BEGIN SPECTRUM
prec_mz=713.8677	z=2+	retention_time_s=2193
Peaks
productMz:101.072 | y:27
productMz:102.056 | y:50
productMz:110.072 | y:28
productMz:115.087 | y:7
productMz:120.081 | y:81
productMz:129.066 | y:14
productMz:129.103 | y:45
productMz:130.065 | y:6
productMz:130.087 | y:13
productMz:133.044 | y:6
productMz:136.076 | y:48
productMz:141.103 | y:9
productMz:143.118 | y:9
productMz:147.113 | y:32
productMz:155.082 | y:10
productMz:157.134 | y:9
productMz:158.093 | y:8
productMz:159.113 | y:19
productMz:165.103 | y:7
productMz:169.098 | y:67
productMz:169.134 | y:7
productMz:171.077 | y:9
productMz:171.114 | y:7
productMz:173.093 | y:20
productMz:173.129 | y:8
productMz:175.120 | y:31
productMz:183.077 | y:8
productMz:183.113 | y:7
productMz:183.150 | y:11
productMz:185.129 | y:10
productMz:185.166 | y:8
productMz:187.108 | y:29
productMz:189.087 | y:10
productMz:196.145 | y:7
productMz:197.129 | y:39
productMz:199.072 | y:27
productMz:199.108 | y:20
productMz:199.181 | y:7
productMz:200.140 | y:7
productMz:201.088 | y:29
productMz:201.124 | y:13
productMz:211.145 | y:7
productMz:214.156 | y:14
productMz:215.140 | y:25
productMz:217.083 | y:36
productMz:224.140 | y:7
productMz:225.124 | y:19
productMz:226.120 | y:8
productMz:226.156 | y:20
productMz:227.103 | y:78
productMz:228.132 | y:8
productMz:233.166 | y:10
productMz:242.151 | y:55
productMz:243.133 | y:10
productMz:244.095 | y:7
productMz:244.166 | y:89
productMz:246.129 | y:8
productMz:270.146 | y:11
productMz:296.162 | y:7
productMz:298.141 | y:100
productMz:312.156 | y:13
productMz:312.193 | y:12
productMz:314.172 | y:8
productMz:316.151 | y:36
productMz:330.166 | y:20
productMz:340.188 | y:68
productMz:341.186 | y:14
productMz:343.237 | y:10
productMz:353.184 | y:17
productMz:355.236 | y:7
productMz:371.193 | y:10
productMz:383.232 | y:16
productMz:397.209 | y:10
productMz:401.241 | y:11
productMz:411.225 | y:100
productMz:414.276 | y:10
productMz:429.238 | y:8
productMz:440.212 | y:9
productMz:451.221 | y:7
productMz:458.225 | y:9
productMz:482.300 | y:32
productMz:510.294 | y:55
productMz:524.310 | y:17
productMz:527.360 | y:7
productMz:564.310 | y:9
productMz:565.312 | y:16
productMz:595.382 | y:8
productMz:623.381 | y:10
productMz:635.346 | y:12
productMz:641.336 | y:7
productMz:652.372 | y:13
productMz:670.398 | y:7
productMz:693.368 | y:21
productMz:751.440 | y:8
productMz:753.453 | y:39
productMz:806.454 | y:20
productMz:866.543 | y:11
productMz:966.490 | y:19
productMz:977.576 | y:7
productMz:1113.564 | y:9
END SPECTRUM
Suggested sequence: EALFC[Carbamidomethyl]IQYNIR
Match confidence: 0.99
Chemical formula: C64H99N17O18S
Precursor mass error: +9.4 ppm
Share of listed intensity explained: 20%
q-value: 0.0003
Source protein: Myosin-2 (Myh2, H0V2N7)
Location: 816-826
Organism: Cavia porcellus
Precursor neutral mass: 1425.721 Da
Residues whose order the peaks leave open: E1-A2, Y8-I10
What each peak is:
mz,ion
175.120,y1 +R
565.312,y4 +YNI
693.368,y5 +Q
806.454,y6 +I
966.490,y7 +C[Carbamidomethyl]
1113.564,y8 +F
201.088,b2 +EA
314.172,b3 +L
158.093,y1-NH3
183.077,b2-H2O
296.162,b3-H2O
102.056,a1
173.093,a2
101.072,imm. Q
120.081,imm. F
133.044,imm. C(cam)
136.076,imm. Y

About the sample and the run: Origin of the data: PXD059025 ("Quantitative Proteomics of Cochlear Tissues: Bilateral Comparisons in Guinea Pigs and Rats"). The study covers Rattus norvegicus and Cavia porcellus. The sample: run type: fraction series; material: cochlea (whole tissue); health: healthy; extract: SDS-PAGE in-gel trypsin digest; fraction: gel slice 2. Proteolysis was carried out with trypsin. Spectra were acquired by HCD fragmentation; the instrument was Q Exactive.